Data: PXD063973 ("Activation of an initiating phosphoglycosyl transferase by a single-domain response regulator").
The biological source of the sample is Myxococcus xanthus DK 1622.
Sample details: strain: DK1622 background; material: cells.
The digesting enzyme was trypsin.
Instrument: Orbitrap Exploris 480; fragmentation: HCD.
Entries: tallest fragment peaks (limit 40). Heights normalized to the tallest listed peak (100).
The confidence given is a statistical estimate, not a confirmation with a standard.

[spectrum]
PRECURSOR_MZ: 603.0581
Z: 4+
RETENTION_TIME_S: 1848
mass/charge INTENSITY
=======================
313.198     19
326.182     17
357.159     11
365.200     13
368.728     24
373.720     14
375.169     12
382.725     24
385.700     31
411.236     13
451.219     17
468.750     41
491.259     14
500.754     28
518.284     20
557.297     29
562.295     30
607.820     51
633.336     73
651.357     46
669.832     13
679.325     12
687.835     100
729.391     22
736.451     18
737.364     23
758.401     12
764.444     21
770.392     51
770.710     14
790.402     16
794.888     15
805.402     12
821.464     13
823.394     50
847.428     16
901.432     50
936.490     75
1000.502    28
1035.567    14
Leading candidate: VGRPGPSLGDVC(cam)TLVMHAASASAR
Confidence in the match: 0.99
PTMs: carbamidomethylation on C12 | Formula: C100H169N33O32S2 | Calculated monoisotopic mass: 2408.2053 Da | Precursor mass error: -0.8 ppm | Matched intensity: 87% | Backbone bonds with an ion: 14 of 23 | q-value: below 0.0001 | Neutral mass: 2408.203 Da | Residues whose order the peaks leave open: V1-R3, P4-S7, S20-R24
Assigned peaks: b(3) = 313.198, b(7) 2+ = 326.182, internal C(cam)TL-H2O = 357.159, b(8)-H2O 2+ = 373.720, internal C(cam)TL = 375.169, b(8) 2+ = 382.725, y(8) 2+ = 385.700, b(9) 2+ = 411.236, y(9) 2+ = 451.219, b(10) 2+ = 468.750, y(5) = 491.259, y(10) 2+ = 500.754, b(11) 2+ = 518.284, y(11) 2+ = 557.297, y(6) = 562.295, y(12) 2+ = 607.820, y(7) = 633.336, b(7) = 651.357, y(13)-NH3 2+ = 679.325, y(13) 2+ = 687.835, a(8) = 736.451, y(14) 2+ = 737.364, b(8) = 764.444, y(8) = 770.392, y(15) 2+ = 794.888, b(9) = 821.464, y(16) 2+ = 823.394, y(9) = 901.432, b(10) = 936.490, y(10) = 1000.502, b(11) = 1035.567